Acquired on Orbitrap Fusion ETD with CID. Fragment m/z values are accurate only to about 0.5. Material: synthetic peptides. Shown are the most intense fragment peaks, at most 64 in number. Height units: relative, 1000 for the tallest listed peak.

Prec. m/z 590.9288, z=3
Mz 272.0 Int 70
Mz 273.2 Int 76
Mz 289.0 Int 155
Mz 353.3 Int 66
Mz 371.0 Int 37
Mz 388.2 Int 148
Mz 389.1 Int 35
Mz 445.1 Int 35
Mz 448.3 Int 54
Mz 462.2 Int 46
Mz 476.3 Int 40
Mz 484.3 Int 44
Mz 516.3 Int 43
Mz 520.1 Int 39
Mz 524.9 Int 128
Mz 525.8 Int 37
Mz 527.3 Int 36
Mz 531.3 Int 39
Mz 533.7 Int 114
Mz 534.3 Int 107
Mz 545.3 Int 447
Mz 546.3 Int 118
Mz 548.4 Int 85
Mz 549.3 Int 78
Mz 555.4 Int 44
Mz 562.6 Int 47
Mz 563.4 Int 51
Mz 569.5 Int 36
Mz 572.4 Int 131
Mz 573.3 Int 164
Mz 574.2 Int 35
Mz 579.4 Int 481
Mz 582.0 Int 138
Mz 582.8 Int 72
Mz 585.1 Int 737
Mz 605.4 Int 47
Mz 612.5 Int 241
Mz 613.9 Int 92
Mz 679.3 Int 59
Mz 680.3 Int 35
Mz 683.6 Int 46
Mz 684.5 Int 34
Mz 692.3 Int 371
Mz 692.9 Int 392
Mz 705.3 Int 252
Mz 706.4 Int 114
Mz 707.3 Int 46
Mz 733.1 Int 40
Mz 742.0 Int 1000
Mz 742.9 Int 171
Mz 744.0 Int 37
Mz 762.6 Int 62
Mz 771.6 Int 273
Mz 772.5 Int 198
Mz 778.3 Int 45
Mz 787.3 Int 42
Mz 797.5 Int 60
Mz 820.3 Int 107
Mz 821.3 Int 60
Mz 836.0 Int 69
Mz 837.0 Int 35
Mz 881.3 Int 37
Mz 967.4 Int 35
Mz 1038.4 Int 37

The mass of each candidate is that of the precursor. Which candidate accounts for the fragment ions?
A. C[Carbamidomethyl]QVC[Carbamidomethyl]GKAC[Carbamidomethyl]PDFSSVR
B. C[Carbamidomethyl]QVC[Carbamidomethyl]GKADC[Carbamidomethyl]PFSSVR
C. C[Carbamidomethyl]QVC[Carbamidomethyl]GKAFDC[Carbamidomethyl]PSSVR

Candidate C.

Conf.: high, 99%
Matched peaks:
| m/z | ion |
|---|---|
| 273.2 | y5^2+ |
| 289.0 | b2 |
| 388.2 | b3 |
| 389.1 | b3 M+1 |
| 448.3 | y4 |
| 476.3 | b8^2+ |
| 484.3 | y8^2+ |
| 524.9 | b9-H2O^2+ |
| 527.3 | y5-H2O |
| 533.7 | b9^2+ |
| 545.3 | y5 |
| 546.3 | y5 M+1 |
| 585.1 | precursor-H2O^3+ |
| 612.5 | y11^2+ |
| 613.9 | b10^2+ |
| 692.3 | y12^2+ |
| 705.3 | y6 |
| 706.4 | y6 M+1 |
| 742.0 | y13^2+ |
| 787.3 | b7-NH3 |
| 820.3 | y7 |
| 821.3 | y7 M+1 |
| 967.4 | y8 |
| 1038.4 | y9 |